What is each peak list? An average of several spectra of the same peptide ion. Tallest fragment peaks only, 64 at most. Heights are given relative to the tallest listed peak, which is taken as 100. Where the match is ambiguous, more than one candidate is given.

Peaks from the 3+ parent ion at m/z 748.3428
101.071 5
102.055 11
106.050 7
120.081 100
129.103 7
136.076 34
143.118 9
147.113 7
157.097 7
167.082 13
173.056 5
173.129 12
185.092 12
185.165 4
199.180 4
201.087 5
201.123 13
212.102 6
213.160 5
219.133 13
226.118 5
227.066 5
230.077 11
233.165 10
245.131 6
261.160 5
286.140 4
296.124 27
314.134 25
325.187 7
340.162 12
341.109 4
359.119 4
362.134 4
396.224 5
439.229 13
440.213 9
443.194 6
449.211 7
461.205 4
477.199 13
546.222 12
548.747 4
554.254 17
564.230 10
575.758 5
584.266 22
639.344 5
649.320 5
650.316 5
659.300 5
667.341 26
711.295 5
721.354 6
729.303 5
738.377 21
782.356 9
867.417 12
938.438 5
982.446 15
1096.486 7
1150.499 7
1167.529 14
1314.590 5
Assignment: NPQVDIAEDNAFFPSEYSLS
Match probability: 99%
Theoretical neutral mass: 2242.0066 Da
Cleavages seen: 14 of 19
Marked peaks: {"101.071": "Imm-Q", "102.055": "Imm-E", "106.050": "y(1)+", "120.081": "Imm-F", "136.076": "Imm-Y", "157.097": "int. PS-CO", "167.082": "int. PS-H2O", "185.092": "int. PS", "201.087": "int. AE", "201.123": "y(2)-H2O+", "212.102": "b(2)+", "219.133": "y(2)+", "226.118": "int. PQ", "230.077": "int. DN", "245.131": "int. FP", "296.124": "int. PSE-H2O", "314.134": "int. PSE", "325.187": "int. PQV", "340.162": "b(3)+", "341.109": "int. EDN-H2O", "359.119": "int. EDN", "439.229": "b(4)+", "440.213": "int. PQVD", "461.205": "int. FPSE", "477.199": "int. PSEY", "554.254": "b(5)+", "564.230": "int. PSEYS", "639.344": "a(6)+", "650.316": "b(6)-NH3+", "667.341": "b(6)+", "721.354": "b(7)-NH3+", "738.377": "b(7)+", "782.356": "y(7)+", "867.417": "b(8)+", "982.446": "b(9)+", "1096.486": "b(10)+", "1150.499": "b(11)-NH3+", "1167.529": "b(11)+", "1314.590": "b(12)+"}

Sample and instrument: The sample was sourced from Escherichia coli. Peptide fragmentation: HCD.